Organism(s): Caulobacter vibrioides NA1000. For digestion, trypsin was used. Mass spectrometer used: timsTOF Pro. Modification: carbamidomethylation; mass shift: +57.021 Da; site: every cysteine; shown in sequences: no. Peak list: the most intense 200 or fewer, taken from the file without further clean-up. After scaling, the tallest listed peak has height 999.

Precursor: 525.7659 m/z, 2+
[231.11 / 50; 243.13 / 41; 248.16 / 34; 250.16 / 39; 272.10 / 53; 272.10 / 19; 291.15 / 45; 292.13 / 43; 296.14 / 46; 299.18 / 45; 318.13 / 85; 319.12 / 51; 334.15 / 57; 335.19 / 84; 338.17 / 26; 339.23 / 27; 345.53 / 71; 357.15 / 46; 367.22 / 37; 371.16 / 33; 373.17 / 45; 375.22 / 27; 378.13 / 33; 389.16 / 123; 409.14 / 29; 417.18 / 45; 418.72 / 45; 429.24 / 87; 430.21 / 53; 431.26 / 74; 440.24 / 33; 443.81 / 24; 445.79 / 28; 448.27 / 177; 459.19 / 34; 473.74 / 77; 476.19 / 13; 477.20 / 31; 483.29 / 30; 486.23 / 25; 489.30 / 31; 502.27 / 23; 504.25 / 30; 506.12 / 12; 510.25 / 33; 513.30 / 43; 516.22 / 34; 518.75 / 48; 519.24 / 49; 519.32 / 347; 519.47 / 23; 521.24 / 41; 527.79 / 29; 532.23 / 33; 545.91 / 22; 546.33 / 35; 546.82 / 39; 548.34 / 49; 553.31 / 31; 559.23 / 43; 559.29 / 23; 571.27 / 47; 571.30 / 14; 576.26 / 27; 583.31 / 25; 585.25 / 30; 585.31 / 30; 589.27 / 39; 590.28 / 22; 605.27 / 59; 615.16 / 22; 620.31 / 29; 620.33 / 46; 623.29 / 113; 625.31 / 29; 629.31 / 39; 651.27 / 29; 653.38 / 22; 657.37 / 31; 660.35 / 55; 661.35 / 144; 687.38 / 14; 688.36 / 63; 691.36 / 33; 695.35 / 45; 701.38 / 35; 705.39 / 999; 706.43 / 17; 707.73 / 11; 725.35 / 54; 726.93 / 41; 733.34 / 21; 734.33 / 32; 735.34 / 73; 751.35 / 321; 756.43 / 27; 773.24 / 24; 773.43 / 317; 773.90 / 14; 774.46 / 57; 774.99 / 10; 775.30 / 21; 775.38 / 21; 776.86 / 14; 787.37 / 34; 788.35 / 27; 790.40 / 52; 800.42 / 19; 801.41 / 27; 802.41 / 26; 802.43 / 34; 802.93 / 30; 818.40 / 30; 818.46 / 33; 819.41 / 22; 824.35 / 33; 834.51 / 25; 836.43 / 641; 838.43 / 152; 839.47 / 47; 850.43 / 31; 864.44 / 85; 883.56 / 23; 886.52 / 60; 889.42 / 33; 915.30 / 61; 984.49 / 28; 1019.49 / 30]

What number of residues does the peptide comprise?
The peptide has 9 residues.

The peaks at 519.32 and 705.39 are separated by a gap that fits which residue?
For a gap of 186.07, the match is tryptophan (W), with residue mass 186.08.

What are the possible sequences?
DVMWAISTK
Match confidence: 99%

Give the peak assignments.
248.16 is y2 | 335.19 is y3 | 418.72 is y7++ | 431.26 is y4-NH3 | 448.27 is y4 | 519.32 is y5 | 532.23 is b4 | 585.25 is b5-H2O | 687.38 is y6-H2O | 688.36 is y6-NH3 | 705.39 is y6 | 819.41 is y7-NH3 | 836.43 is y7

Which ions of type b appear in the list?
b4.

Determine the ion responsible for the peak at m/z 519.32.
At m/z 519.32: y5, corresponding to the last 5 residues (AISTK), charge 1+.

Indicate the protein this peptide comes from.
3-polyprenyl-4-hydroxybenzoate decarboxylase (CCNA_00315, A0A0H3C3A6), residues 422 to 430.